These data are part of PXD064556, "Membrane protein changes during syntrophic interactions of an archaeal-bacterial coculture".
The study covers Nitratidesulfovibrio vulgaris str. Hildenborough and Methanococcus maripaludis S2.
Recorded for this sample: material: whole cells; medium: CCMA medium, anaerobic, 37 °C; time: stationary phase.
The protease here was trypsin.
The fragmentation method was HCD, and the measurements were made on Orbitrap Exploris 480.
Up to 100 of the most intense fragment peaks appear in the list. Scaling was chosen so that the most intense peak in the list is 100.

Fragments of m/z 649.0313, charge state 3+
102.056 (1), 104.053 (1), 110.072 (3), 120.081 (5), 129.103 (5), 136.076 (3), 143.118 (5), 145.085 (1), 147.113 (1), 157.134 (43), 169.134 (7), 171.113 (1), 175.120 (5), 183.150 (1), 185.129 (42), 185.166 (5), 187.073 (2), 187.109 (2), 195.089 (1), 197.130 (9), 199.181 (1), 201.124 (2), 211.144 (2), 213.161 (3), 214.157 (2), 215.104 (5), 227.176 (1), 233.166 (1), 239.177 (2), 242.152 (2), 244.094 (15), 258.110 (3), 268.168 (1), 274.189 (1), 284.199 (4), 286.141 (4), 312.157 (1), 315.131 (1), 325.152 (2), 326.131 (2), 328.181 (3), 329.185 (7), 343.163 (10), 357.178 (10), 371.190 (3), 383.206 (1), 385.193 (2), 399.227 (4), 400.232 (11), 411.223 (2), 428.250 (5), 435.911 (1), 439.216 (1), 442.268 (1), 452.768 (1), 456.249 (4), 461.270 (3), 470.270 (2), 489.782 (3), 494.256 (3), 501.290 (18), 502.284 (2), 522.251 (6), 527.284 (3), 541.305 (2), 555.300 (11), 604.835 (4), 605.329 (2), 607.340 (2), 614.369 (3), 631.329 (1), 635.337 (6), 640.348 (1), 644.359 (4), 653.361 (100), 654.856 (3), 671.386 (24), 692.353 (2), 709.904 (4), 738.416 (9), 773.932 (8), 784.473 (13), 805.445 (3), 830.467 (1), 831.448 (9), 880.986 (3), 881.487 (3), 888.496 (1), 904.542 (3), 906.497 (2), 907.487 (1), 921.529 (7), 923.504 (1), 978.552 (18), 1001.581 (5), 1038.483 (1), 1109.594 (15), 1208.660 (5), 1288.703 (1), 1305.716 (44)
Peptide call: ALVDAGIPVMGHLGLTPQR
Confidence in the match: 0.99
Modifications: none
Theoretical neutral mass: 1944.0615 Da
Error: +5.4 ppm
Intensity explained: 81%
From protein: 3-methyl-2-oxobutanoate hydroxymethyltransferase (panB, Q729A6)
Position in protein: 143-161
Organism: Nitratidesulfovibrio vulgaris
Observed mass: 1944.072 Da
Peak labels:
175.12  y1
400.23  y3
614.37  y5
671.39  y6
784.47  y7
921.53  y8
461.27  y8(2+)
978.55  y9
489.78  y9(2+)
1109.59  y10
555.30  y10(2+)
1208.66  y11
604.84  y11(2+)
1305.72  y12
653.36  y12(2+)
709.90  y13(2+)
738.42  y14(2+)
773.93  y15(2+)
831.45  y16(2+)
880.99  y17(2+)
185.13  b2
284.20  b3
399.23  b4
527.28  b6
383.21  y3-NH3
644.36  y12-H2O(2+)
157.13  a2
143.12  int. GI-CO
169.13  int. PV-CO
171.11  int. GI
183.15  int. IP-CO
185.17  int. LV-CO
187.07  int. DA
187.11  int. VD-CO
195.09  int. GH
197.13  int. PV
211.14  int. IP
213.16  int. LV
215.10  int. VD
242.15  int. AGI
244.09  int. DAG
268.17  int. GIP
286.14  int. VDA
326.13  int. MGH
343.16  int. VDAG
357.18  int. DAGI
385.19  int. PVMG
439.22  int. MGHL
522.25  int. PVMGH
635.34  int. PVMGHL
104.05  immonium M
110.07  immonium H
881.49  y17(2+) isotope